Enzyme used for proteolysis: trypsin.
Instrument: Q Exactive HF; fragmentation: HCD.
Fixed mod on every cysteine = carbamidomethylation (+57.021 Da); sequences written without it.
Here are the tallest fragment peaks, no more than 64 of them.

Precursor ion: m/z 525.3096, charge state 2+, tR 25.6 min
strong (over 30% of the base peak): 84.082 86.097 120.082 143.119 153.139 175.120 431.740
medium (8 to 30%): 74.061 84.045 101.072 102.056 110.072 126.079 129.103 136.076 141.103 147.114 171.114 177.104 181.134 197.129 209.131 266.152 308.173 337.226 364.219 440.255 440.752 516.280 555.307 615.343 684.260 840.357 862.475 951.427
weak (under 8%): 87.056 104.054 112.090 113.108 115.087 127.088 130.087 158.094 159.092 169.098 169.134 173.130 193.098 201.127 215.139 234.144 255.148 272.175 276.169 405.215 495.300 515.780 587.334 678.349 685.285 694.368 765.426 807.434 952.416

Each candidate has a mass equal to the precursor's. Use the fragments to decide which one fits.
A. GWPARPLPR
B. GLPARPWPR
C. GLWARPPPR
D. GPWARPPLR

B, i.e. GLPARPWPR. b and y ion matches: 2 for A, 6 for B, 4 for C and 1 for D.

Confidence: 95%
Peak labels: 86.10 [L/I immonium], 143.12 [a2+], 158.09 [y1-NH3+], 159.09 [W immonium], 171.11 [b2+], 175.12 [y1+], 255.15 [y2-NH3+], 272.18 [y2+], 431.74 [y7-NH3++], 440.26 [y7++], 495.30 [b5+], 555.31 [y4+], 765.43 [y6-NH3+], 862.48 [y7-NH3+]